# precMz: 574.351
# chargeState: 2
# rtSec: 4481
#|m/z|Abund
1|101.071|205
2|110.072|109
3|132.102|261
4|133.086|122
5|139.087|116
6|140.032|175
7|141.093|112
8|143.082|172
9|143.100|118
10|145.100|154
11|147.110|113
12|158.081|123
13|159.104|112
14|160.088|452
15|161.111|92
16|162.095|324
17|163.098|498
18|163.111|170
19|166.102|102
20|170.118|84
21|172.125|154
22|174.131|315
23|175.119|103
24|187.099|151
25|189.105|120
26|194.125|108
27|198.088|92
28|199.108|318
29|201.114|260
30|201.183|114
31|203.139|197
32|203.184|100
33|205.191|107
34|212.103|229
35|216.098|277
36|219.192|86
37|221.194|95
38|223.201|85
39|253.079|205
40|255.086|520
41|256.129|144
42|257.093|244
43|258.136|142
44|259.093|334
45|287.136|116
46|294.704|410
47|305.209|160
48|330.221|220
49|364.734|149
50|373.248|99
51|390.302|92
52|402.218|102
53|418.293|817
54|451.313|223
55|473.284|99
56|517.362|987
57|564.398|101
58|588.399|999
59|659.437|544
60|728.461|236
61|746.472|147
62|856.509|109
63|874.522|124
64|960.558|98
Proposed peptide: (itraq8)-LVAASQAAL, probability 99%
Molecular formula: C44[13C]7H90N13[15N]O15
Explained intensity: 36%
Backbone bonds with an ion: 8 of 8
Protein match: Albumin (ALB, P02768)
Position in protein: 599-607
Taxon: Homo sapiens
Precursor neutral mass: 1146.687 Da
Termini: one end was not made by the enzyme
Order not shown by the fragments: none
Matched peaks:
  588.40 b3
  517.36 b2
  418.29 b1
  659.44 b4
  132.10 y1
  728.46 b5-18
  101.07 Q immonium
  203.14 y2
  305.21 whole tag
  746.47 b5
  874.52 b6
  287.14 int(ASQ)
  856.51 b6-18
  390.30 a1

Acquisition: The sample was prepared from Homo sapiens. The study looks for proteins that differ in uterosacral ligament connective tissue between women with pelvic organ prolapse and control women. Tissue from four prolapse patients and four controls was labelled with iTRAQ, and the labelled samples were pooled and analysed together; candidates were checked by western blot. Recorded for this sample: material: uterosacral ligament connective tissue. The protein sample was treated with trypsin for digestion. The mass spectrometer used for acquisition was Q Exactive.